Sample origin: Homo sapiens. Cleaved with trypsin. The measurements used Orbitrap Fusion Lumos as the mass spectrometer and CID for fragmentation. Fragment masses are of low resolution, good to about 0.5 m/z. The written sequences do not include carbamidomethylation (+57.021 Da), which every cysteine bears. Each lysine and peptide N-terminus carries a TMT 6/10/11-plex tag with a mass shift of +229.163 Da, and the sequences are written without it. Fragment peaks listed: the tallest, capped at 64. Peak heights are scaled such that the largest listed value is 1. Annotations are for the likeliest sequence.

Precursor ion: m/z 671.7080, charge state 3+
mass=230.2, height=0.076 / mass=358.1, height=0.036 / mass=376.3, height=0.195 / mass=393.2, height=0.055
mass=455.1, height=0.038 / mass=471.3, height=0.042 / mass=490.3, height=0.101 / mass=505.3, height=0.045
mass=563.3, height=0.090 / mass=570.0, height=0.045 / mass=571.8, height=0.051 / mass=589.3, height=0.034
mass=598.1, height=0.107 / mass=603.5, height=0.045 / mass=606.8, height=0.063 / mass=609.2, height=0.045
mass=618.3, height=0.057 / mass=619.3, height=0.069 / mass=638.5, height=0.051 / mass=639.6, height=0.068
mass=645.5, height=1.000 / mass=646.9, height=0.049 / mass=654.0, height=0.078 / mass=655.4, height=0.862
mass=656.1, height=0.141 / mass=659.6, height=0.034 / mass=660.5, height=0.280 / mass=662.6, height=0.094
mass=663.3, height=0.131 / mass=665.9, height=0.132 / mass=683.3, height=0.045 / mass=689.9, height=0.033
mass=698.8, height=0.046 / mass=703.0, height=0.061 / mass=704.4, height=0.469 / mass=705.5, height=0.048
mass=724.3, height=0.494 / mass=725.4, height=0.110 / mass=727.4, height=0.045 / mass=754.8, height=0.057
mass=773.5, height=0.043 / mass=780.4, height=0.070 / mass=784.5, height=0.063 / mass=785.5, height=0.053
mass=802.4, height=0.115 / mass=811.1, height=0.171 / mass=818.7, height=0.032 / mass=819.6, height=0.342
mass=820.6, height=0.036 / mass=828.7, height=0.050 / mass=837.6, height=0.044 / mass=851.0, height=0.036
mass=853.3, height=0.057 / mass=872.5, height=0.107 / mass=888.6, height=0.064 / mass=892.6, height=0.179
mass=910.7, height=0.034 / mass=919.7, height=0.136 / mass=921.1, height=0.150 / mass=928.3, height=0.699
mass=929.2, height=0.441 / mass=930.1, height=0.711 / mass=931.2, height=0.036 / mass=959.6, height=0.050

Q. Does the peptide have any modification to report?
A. No, there is none to report.

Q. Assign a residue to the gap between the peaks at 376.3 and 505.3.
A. The match is glutamate (E): gap 129.0, residue mass 129.0.

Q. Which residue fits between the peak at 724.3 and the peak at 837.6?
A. The gap equals 113.3 and corresponds to leucine or isoleucine (L/I), which has a residue mass of 113.1.

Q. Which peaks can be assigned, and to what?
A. 376.3 (y1 +K) | 505.3 (y2 +E) | 704.4 (y4 +AQ) | 645.5 (y7^2 +LKD) | 703.0 (y8^2 +D) | 393.2 (b1 +Y) | 609.2 (b3 +SE) | 724.3 (b4 +D) | 837.6 (b5 +L) | 598.1 (b6^2 +K) | 655.4 (b7^2 +D) | 819.6 (b10^2 or y5) | 665.9 (precursor-18^3) | 705.5 (y4 isotope) | 725.4 (b4 isotope)

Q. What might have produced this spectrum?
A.
#1 YSEDLKDAQEK: very strong, 99%